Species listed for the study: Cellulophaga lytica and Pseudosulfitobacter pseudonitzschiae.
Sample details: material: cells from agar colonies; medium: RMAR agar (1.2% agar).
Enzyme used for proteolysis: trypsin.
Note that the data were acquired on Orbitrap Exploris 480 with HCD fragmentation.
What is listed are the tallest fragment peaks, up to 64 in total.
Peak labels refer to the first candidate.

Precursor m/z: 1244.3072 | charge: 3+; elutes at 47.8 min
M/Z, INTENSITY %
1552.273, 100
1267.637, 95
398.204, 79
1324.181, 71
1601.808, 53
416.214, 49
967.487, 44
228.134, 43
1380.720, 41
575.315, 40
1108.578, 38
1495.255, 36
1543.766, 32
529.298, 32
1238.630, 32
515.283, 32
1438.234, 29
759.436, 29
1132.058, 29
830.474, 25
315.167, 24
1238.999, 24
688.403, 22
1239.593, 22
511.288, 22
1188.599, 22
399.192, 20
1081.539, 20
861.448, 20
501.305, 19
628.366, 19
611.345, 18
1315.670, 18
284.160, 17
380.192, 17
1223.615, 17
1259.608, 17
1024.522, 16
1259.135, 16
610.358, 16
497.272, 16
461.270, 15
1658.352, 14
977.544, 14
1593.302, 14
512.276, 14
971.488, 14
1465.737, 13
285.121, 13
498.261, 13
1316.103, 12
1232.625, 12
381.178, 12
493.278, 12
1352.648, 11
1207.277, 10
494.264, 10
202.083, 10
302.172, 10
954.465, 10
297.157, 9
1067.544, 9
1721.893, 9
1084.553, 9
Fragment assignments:
- 461.270: y4
- 575.315: y5 +N
- 688.403: y6 +I
- 759.436: y7 +A
- 830.474: y8 +A
- 977.544: y9 +F
- 1108.578: y10 +M
- 1223.615: y11 +D
- 1352.648: y12 +E
- 1465.737: y13 +L
- 1721.893: y15 +QK
- 861.448: y15++
- 967.487: y17++ +PD
- 1081.539: y19++ +NN
- 1132.058: y20++ +T
- 1188.599: y21++ +L
- 1267.637: y23++ +GT
- 1324.181: y24++ +L
- 1380.720: y25++ +I
- 1438.234: y26++ +D
- 1495.255: y27++ +N
- 1552.273: y28++ +N
- 1601.808: y29++ +V
- 1658.352: y30++ +L
- 228.134: b2 +IN
- 315.167: b3 +S
- 416.214: b4 +T
- 529.298: b5 +L
- 628.366: b6 +V
- 971.488: b9 +NND
- 1315.670: y24-NH3++
- 1543.766: y28-NH3++
- 1593.302: y29-NH3++
- 297.157: b3-H2O
- 398.204: b4-H2O
- 399.192: b4-NH3
- 511.288: b5-H2O
- 512.276: b5-NH3
- 610.358: b6-H2O
- 611.345: b6-NH3
- 1067.544: b10-NH3
- 501.305: a5
- 1238.630: p-NH3+++
- 202.083: int NS
- 284.160: int STL-H2O
- 302.172: int STL
ID: INSTLVNNDILGTLTNNPDQKLEDMFAAINKEGK, probability 99%
Modified residues: none
Molecular formula: C160H264N44O56S
Error: +3.1 ppm
Matched intensity: 83%
Cleavages seen: 25 of 33
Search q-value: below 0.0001
Source protein: 3,4-dihydroxy-2-butanone 4-phosphate synthase (ribB, F0RDB2)
Species: Cellulophaga lytica
Precursor neutral mass: 3729.900 Da
Residues the ladder does not order: I1-N2, G12-T13, P18-D19, Q20-K21, K31-K34